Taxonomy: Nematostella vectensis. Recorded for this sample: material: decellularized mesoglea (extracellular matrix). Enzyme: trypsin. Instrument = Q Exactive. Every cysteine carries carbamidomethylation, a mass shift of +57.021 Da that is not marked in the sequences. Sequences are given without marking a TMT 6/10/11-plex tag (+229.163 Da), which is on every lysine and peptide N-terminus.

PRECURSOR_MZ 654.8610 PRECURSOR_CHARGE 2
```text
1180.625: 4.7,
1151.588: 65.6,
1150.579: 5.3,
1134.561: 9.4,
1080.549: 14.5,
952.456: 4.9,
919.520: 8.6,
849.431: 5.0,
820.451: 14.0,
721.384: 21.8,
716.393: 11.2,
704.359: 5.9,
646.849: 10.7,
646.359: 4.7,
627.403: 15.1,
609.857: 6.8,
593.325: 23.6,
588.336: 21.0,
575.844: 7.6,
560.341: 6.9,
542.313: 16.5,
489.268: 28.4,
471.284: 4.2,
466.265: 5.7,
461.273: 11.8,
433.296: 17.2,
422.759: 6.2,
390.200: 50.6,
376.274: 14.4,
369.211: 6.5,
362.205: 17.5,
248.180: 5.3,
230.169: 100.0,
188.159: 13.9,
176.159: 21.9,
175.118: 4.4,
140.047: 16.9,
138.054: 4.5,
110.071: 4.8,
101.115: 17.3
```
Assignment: CVVQCGK (prob. 0.99)
Modified residues: only the fixed ones; Elemental formula: C49[13C]8H99N13[15N]2O15S2; Share of listed intensity explained: 56%; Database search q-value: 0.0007; Protein: Eph LBD domain-containing protein (NEMVEDRAFT_v1g207152, A7S5K7); Location: 541-547; Order not shown by the fragments: none
Interpreted peaks: {"cleaved tag": 230.169, "a1": 362.205, "y1": 376.274, "b1": 390.200, "y2": 433.296, "a2": 461.273, "b2": 489.268, "a3": 560.341, "b3": 588.336, "y3": 593.325, "y4-NH3": 704.359, "b4": 716.393, "y4": 721.384, "y5": 820.451, "y6": 919.520}